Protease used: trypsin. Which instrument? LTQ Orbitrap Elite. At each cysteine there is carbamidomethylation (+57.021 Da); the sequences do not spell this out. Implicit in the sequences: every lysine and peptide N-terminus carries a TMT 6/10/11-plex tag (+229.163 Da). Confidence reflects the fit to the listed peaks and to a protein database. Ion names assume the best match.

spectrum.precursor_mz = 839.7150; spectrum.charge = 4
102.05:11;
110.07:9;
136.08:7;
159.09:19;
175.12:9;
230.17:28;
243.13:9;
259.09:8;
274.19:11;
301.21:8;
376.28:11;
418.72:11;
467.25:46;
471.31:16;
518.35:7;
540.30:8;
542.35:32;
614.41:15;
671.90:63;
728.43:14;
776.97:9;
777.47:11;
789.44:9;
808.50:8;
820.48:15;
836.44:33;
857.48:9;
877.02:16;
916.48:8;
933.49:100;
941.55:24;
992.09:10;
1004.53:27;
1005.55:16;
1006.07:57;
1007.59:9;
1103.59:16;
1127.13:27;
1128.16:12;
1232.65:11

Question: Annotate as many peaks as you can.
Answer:
* 175.12 = y1
* 274.19 = y2
* 836.44 = y7
* 418.72 = y7^2+
* 933.49 = y8
* 467.25 = y8^2+
* 1004.53 = y9
* 1103.59 = y10
* 1232.65 = y11
* 301.21 = b1
* 471.31 = b3
* 542.35 = b4
* 728.43 = b5
* 671.90 = b9^2+
* 820.48 = b12^2+
* 877.02 = b13^2+
* 941.55 = b14^2+
* 1006.07 = b15^2+
* 1127.13 = b17^2+
* 243.13 = internal-IE
* 259.09 = internal-EE
* 102.05 = immonium E
* 110.07 = immonium H
* 159.09 = immonium W
* 230.17 = cleaved tag

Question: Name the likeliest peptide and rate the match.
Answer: AAVAWEAGKPLSIEEIEVAPPQAHEVR - 0.99

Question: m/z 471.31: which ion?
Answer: The m/z 471.31 peak is b3, meaning the first 3 residues (AAV), charge 1+.

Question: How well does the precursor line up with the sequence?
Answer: Theoretical m/z 839.7158; mass error -1.0 ppm.